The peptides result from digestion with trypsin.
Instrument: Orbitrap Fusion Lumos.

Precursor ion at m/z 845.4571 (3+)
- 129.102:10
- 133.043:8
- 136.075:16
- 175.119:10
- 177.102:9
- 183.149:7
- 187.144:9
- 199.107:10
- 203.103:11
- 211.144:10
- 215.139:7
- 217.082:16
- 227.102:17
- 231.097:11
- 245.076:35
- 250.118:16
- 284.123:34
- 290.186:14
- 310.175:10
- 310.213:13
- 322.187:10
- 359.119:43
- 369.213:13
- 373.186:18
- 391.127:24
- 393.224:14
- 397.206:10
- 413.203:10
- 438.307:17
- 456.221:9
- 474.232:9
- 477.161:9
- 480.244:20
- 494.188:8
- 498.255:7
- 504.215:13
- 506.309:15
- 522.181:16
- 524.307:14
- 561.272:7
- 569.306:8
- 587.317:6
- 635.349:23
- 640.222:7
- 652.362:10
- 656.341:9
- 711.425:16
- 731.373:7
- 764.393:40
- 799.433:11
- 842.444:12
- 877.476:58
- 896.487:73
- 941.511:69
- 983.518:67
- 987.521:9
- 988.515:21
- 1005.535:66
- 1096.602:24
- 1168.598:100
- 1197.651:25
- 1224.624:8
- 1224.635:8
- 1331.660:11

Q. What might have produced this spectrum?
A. TEC[Carbamidomethyl]LKPIVPEGLTLSPFQTLYK
Probability correct: 0.99

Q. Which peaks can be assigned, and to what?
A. 310.175: y2+; 524.307: y4+; 652.362: y5+; 799.433: y6+; 896.487: y7+; 983.518: y8+; 1096.602: y9+; 1197.651: y10+; 231.097: b2+; 391.127: b3+; 504.215: b4+; 842.444: b7+; 941.511: b8+; 1224.624: b11+; 129.102: y1-H2O+; 203.103: a2+; 284.123: PEG internal; 310.213: PIV internal; 373.186: PFQ internal; 397.206: PEGL internal; 438.307: KPIV internal; 474.232: PFQT internal; 498.255: PEGLT internal; 587.317: PFQTL internal; 133.043: immonium C(cam); 136.075: immonium Y